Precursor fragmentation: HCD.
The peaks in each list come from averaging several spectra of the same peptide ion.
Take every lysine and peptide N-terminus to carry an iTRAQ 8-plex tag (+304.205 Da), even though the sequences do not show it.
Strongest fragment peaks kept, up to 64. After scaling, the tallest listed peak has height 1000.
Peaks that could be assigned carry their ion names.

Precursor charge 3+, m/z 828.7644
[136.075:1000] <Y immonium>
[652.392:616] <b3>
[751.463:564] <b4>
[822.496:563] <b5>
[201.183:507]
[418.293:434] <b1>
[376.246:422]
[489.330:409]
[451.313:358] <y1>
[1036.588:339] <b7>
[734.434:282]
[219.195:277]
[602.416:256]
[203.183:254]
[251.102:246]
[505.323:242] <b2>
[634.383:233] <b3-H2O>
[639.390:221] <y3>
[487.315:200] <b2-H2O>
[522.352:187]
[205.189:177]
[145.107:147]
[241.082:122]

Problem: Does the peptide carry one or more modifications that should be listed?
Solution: Nope.

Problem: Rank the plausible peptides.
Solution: LSFVAVDYEQEMETSK
Probability correct: 99%